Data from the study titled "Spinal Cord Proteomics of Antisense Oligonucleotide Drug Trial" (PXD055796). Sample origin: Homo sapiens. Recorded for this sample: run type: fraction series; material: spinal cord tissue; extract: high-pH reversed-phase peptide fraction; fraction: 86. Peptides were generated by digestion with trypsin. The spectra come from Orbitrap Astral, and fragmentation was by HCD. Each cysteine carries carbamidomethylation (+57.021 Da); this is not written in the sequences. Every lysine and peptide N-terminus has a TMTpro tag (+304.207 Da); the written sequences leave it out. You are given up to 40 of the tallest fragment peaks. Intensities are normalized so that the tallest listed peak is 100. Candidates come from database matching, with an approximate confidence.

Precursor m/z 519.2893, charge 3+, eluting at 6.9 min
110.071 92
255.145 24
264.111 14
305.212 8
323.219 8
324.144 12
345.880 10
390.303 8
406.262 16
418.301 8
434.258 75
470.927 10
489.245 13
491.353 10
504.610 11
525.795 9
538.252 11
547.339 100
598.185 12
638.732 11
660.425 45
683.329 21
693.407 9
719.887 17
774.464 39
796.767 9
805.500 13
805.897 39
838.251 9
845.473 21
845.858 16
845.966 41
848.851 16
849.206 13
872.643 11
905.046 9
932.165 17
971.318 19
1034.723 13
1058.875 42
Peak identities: y2 +HV at 255.145, y4 +SF at 489.245, y6 +GH at 683.329, b1 +E at 434.258, b2 +I at 547.339, b3 +I at 660.425, b4 +N at 774.464, b10^2+ at 719.887, b7-NH3^2+ at 525.795, a1 at 406.262, imm(H) at 110.071, tag ion at 305.212
Peptide candidates:
  EIINVGHSFHV, 99%
Calculated mass: 1554.8479 Da
Explained intensity: 52%
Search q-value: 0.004
From protein: Carbonic anhydrase 1 (CA1, P00915)
Organism: Homo sapiens
Peptide ends: one end was not made by the enzyme
Order taken from the database: G6-H7, S8-F9